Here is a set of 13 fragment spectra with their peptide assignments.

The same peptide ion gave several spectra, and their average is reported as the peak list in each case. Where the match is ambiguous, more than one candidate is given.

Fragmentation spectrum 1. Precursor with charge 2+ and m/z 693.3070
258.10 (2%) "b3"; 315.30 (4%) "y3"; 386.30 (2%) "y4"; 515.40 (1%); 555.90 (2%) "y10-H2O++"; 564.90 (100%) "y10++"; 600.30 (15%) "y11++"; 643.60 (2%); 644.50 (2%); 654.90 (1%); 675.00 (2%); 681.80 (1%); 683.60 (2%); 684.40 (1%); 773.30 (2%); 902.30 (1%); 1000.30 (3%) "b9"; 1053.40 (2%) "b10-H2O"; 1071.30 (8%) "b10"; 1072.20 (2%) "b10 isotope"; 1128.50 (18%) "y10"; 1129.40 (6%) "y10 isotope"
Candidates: {"DAAPEEEEEAPAK": "near certain"}
Protein match: Methionine synthase reductase (Mtrr, Q498R1)
Residues: 613-625

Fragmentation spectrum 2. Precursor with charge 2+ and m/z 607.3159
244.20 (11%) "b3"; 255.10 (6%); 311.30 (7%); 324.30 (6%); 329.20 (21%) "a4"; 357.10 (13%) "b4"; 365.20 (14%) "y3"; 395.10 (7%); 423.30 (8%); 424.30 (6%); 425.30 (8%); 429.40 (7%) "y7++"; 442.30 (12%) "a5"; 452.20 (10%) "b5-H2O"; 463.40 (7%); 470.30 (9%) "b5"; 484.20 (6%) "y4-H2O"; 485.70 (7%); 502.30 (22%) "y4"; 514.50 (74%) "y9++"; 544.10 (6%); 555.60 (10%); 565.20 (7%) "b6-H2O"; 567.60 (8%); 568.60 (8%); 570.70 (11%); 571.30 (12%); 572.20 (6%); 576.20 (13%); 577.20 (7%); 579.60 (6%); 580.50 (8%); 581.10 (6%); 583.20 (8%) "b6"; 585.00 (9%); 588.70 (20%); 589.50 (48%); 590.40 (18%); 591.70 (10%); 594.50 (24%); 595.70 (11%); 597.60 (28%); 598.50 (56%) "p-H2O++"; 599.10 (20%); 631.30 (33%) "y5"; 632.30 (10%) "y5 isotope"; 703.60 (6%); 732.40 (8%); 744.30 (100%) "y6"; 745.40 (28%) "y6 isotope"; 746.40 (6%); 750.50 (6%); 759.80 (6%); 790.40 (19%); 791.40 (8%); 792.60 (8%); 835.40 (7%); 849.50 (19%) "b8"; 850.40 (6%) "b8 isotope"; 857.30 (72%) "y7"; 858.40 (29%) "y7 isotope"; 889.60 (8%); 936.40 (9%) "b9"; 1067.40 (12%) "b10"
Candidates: {"GEGLILEHSMK": "near certain"}
Protein match: Amino acid transporter heavy chain SLC3A1 (Slc3a1, Q64319)
Residues: 641-651

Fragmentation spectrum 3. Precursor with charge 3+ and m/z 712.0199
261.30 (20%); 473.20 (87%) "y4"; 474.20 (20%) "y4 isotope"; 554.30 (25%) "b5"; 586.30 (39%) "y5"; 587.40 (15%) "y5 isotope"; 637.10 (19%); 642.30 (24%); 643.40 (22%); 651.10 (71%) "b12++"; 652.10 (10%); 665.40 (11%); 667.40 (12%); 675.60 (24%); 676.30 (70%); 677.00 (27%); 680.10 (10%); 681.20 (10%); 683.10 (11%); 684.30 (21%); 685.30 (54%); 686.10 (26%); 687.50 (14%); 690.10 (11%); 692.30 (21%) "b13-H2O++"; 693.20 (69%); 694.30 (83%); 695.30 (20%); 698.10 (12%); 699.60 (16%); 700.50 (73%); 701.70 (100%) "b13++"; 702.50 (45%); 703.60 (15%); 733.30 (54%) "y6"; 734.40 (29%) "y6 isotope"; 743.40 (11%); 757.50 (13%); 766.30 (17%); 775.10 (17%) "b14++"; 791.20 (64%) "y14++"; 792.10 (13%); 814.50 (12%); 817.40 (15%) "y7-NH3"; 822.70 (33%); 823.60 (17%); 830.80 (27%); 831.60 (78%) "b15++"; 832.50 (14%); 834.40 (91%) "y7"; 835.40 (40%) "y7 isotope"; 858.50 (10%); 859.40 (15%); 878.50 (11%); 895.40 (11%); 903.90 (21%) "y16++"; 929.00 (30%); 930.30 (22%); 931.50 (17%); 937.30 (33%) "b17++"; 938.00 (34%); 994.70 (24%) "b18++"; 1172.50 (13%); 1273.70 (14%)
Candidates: {"AKEPQPSGYDNLTFLPDNK": "near certain"}
Protein match: Cadherin-related family member 5 (Cdhr5, Q9JIK1)
Residues: 707-725

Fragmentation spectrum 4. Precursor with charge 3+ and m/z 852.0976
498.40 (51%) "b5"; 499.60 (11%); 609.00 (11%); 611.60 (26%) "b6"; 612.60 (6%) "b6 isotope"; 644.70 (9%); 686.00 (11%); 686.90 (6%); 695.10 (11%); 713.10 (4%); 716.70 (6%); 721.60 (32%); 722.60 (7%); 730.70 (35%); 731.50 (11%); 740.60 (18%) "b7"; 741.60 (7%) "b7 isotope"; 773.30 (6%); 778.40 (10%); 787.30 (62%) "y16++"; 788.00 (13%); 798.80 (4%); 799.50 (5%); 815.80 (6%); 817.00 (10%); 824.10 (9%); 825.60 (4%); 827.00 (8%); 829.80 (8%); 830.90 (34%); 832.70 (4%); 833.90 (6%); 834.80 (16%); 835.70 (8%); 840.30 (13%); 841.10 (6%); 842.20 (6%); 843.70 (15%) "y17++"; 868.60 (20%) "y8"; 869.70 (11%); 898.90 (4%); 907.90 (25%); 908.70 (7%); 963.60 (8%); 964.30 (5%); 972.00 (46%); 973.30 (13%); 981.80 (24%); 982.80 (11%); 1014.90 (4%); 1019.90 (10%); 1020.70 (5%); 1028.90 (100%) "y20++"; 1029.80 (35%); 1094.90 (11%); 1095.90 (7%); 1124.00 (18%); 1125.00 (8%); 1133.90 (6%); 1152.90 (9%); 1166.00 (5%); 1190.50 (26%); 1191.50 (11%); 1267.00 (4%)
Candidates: {"E(pyro)GTDIIEELSIAYGGVGPTTVSAHR": "very likely"}
Protein match: Aldehyde oxidase 2 (Aox2, Q5QE78)
Residues: 453-477

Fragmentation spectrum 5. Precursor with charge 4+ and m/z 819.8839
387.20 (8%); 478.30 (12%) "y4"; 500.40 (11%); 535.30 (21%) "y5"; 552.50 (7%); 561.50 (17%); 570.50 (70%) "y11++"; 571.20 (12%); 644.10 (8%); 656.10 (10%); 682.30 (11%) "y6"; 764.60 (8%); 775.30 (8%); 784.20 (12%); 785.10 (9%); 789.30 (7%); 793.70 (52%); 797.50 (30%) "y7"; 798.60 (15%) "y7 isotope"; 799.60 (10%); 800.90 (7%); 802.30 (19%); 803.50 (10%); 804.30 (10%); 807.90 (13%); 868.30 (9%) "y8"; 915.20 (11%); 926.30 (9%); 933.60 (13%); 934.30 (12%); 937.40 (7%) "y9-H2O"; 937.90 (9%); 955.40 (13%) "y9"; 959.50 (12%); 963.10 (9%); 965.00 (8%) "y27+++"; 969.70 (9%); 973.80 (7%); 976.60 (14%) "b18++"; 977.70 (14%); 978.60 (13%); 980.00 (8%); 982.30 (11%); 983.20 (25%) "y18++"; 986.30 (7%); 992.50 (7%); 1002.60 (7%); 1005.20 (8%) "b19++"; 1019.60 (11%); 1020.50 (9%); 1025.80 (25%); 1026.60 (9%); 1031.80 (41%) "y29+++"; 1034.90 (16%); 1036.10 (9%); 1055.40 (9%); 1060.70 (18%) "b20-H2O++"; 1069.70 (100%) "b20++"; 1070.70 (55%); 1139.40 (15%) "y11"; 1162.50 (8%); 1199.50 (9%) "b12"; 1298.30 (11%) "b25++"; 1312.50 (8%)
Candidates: {"AIAEGIEELSADLPQREEGEPSSADFGSSER": "near certain"}
Protein match: Rho GTPase-activating protein 27 (Arhgap27, Q6TLK4)
Residues: 587-617

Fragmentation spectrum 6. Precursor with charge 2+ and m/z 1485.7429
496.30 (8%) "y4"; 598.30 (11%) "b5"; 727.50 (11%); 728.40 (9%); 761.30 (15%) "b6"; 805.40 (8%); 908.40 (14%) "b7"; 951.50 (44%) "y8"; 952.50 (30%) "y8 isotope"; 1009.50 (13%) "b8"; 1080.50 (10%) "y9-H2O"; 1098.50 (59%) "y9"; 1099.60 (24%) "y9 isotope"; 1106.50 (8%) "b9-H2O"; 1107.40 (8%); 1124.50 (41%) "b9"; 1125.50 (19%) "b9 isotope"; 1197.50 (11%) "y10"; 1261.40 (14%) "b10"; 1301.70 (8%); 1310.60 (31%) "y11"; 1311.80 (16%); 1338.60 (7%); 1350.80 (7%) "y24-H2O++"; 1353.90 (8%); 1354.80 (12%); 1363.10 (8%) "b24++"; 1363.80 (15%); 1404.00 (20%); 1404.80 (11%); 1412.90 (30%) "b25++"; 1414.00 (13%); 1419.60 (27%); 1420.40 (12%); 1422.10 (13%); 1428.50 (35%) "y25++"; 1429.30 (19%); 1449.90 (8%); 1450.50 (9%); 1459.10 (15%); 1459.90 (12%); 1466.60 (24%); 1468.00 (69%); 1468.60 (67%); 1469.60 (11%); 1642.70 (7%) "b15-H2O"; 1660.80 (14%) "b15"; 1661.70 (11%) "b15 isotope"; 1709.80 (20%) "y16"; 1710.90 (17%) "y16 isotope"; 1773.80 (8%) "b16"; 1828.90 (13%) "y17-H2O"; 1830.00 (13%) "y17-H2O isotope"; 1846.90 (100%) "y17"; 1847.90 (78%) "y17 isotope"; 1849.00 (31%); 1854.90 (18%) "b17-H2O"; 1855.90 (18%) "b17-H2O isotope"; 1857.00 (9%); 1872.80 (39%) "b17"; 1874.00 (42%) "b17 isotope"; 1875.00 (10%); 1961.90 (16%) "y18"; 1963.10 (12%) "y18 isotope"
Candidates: {"DHVFVYFTDHGATGILVFPNEDLHVK": "near certain"}
Protein match: Legumain (Lgmn, Q9R0J8)
Residues: 141-166

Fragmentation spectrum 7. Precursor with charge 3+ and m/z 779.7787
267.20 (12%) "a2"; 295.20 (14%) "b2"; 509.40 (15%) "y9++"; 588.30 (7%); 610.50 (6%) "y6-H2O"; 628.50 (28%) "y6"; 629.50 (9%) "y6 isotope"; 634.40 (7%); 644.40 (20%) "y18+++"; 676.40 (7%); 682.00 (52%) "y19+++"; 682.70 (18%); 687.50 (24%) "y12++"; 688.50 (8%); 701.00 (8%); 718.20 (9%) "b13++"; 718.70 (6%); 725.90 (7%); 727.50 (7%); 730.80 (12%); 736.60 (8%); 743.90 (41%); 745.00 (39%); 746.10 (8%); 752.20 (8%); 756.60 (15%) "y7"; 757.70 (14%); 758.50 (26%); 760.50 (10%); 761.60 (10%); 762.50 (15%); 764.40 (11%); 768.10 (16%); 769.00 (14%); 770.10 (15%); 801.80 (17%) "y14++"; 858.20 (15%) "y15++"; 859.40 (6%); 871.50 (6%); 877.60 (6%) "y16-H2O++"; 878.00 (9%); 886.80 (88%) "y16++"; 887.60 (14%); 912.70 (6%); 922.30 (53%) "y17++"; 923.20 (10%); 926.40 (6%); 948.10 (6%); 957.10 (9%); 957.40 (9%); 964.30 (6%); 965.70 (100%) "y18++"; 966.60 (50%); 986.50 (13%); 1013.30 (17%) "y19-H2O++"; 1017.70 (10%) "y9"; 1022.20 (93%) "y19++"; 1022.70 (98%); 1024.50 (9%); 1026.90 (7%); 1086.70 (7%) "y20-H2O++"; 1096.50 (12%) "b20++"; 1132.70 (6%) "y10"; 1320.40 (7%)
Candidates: {"FFLSAGLIDKIDNFKPLSLAK": "near certain"}
Protein match: Transmembrane protein 43 (Tmem43, Q5XIP9)
Residues: 190-210

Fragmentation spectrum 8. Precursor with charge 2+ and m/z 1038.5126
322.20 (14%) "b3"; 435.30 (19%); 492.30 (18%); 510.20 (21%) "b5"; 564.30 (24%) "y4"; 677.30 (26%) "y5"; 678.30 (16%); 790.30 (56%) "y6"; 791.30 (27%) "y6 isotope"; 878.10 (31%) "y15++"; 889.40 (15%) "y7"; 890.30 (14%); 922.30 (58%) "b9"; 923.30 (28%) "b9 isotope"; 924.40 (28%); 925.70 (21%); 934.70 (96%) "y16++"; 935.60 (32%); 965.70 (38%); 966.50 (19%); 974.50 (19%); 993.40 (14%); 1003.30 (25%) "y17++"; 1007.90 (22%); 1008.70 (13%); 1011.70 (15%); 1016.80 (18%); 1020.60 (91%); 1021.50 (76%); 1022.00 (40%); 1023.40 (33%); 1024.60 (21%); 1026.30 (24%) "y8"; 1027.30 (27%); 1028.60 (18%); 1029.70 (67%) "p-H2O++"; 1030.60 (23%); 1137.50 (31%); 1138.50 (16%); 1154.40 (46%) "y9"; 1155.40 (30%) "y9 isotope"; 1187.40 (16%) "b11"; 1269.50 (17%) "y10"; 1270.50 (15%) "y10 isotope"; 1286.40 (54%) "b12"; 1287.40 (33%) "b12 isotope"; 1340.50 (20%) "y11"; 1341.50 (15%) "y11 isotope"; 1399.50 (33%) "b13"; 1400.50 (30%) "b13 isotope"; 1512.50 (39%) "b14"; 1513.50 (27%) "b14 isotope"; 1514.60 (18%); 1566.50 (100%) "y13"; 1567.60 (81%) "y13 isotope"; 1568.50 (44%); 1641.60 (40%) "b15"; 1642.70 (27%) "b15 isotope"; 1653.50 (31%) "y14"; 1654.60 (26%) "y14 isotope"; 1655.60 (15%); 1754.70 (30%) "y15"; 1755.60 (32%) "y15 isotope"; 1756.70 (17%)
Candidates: {"AHITSPEADQHVLLEC(cam)QK": "near certain"}

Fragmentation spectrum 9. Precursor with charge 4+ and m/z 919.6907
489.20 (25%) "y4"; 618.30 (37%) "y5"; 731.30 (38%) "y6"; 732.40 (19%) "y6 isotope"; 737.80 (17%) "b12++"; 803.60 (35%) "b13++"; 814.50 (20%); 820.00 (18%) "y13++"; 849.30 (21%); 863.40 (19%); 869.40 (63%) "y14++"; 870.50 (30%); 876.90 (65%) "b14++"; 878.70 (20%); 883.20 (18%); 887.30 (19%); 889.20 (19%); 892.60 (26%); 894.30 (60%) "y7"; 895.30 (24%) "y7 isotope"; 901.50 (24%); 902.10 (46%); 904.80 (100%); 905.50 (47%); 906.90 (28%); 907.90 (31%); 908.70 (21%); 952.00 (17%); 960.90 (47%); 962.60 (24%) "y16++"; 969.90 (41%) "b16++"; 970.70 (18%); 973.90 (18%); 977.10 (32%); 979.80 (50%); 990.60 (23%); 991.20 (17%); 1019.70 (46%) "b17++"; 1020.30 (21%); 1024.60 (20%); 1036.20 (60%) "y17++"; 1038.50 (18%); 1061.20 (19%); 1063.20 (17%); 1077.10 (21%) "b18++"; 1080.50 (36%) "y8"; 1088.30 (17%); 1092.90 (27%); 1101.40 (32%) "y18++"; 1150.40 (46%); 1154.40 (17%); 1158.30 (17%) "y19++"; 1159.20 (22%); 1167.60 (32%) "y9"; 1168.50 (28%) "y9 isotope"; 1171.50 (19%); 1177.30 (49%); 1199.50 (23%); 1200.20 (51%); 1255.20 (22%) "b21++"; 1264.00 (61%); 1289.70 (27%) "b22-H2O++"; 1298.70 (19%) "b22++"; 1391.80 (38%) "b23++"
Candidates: {"EKEENIDQEFVLMFSVVDENLSWYLEDNIK": "very likely"}
Protein match: Ceruloplasmin (Cp, P13635)
Residues: 207-236

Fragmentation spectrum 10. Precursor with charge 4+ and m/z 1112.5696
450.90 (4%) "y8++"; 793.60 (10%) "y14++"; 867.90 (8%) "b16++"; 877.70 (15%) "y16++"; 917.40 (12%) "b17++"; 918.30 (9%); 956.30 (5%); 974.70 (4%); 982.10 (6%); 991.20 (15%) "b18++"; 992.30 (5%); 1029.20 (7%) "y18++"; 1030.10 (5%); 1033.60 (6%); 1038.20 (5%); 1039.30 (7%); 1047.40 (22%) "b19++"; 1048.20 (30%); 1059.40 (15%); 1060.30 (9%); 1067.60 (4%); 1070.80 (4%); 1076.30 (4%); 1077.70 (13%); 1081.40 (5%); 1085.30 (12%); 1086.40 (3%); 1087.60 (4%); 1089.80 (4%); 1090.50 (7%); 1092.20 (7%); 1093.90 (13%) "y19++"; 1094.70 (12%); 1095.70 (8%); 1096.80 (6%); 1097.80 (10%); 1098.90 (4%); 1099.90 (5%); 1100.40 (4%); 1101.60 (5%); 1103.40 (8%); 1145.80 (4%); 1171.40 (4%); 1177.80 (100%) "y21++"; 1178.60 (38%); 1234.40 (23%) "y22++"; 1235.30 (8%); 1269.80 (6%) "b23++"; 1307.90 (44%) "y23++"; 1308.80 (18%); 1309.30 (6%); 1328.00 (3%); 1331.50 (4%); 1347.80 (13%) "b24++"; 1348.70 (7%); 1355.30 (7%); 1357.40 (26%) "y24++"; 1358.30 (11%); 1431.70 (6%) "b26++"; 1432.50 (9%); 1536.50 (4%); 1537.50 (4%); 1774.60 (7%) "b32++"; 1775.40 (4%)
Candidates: {"AADEDELKEIAFDSSLVFIPAEFRPAPLQSM(ox)LPSLM(ox)APLR": "very likely"}

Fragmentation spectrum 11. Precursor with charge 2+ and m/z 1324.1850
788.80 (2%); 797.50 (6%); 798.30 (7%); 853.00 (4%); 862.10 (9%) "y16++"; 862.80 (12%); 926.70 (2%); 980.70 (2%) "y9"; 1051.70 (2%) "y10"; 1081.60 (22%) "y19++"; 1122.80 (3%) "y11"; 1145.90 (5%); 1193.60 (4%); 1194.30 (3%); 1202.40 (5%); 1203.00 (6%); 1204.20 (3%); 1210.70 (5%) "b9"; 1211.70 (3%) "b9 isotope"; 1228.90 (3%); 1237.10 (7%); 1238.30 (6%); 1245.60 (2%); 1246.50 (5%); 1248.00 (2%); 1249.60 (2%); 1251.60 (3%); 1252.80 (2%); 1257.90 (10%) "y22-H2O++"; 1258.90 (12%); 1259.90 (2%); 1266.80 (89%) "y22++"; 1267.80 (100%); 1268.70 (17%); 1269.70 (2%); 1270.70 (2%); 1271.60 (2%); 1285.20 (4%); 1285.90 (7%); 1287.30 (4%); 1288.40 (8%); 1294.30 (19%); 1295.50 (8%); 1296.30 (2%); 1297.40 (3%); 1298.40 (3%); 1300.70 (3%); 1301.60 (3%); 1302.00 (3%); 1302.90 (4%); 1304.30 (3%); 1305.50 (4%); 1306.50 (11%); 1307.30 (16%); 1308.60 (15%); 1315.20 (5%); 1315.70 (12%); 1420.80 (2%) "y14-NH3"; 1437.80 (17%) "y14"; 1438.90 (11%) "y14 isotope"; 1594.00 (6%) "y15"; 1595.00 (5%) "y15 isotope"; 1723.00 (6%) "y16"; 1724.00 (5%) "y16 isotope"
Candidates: {"DKLEYFEERPFAAASIGQVHLAR": "near certain"}
Protein match: Atypical kinase COQ8A, mitochondrial (Coq8a, Q5BJQ0)
Residues: 327-349

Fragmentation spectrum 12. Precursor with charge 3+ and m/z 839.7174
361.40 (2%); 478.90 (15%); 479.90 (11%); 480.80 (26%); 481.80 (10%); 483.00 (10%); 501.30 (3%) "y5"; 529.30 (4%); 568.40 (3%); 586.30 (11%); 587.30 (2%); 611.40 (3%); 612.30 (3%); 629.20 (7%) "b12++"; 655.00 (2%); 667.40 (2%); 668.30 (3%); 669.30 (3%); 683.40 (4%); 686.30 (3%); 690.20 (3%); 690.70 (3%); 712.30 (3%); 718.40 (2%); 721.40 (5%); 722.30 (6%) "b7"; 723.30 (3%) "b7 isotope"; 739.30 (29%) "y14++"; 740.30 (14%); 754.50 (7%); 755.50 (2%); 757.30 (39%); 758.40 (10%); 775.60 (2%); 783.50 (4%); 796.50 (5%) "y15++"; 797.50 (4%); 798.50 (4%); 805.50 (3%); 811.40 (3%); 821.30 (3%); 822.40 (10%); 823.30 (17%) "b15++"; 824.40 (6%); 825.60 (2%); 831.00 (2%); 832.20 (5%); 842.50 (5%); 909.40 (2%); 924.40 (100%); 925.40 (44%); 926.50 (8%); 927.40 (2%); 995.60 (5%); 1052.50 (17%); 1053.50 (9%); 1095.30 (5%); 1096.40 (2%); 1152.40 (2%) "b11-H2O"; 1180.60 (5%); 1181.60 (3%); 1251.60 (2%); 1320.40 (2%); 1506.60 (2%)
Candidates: {"ALSHAELFGDESEEEDSGLGTAPR": "very likely"}

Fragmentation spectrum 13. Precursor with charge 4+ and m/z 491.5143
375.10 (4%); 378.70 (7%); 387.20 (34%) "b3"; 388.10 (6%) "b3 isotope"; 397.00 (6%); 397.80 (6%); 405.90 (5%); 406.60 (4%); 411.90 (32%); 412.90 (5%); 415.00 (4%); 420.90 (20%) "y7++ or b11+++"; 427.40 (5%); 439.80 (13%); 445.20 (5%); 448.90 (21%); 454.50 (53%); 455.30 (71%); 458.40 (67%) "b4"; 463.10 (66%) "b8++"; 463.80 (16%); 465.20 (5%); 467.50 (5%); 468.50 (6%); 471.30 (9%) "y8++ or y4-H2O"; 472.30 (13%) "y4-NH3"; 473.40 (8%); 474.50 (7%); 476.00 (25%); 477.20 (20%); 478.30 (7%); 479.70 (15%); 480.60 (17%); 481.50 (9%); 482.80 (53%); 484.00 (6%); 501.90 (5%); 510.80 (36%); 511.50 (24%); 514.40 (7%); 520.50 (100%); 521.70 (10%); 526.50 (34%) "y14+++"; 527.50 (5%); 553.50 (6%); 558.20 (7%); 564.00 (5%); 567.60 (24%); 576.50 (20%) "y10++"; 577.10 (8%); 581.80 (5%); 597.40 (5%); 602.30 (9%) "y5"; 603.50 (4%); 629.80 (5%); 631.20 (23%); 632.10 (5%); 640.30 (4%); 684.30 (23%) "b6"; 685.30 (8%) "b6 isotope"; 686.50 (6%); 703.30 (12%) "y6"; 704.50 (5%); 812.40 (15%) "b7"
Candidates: {"DRDAPEKLPTHTINTVR": "near certain"}
Protein match: Mitochondrial Rho GTPase 2 (Rhot2, Q7TSA0)
Residues: 447-463

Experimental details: The sample was taken from Rattus norvegicus. Peptides were fragmented with CID. Fragment masses are of low resolution, good to about 0.5 m/z.